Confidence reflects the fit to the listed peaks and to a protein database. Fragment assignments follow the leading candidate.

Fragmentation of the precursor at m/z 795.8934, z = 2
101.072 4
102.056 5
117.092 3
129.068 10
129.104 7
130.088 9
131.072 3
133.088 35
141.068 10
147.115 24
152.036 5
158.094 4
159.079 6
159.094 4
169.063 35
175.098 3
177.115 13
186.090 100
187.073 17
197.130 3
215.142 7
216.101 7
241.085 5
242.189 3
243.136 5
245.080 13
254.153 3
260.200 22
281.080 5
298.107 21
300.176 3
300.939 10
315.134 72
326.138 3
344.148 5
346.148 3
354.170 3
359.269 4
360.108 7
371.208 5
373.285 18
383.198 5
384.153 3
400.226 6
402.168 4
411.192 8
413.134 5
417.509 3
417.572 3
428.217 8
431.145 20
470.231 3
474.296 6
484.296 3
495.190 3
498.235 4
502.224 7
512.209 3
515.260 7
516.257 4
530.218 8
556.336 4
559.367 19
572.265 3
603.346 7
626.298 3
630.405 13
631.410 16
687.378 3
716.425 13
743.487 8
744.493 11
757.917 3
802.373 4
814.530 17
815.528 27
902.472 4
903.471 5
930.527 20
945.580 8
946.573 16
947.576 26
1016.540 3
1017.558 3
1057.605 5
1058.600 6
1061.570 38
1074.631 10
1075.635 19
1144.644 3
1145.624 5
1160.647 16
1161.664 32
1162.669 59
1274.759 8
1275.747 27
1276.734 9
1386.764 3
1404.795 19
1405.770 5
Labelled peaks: imm. E 102.056, y1-H2O 129.104, y1-NH3 130.088, y1 147.115, a2 159.079, b2-H2O 169.063, b2 187.073, y2-H2O 242.189, y2 260.200, b3-H2O 298.107, internal EDV-H2O 326.138, internal EDV 344.148, internal DVM 346.148, y3 359.269, internal DED 360.108, b4-H2O 413.134, b4 431.145, y4 474.296, a5 502.224, b5-H2O 512.209, b5 530.218, y5 603.346, y6 716.425, y8 930.527, y9 1061.570, y10 1160.647
Possible peptides:
1. ADEDVMDVLEDVIK (0.99)
PTMs: none
Molecular formula: C67H111N15O27S
Theoretical neutral mass: 1589.7495 Da
Precursor error: +14.3 ppm
Intensity explained: 28%
Precursor neutral mass: 1589.772 Da

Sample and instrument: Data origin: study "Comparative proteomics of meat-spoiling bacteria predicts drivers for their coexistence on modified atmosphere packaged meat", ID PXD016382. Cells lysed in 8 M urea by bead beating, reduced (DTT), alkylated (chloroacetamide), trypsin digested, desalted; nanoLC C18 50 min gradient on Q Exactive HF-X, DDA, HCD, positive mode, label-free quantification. The sample: material: bacterial cells; medium: meat simulation medium; time: exponential growth phase. Proteins were subjected to digestion with trypsin. Instrument: Q Exactive HF-X; fragmentation: HCD.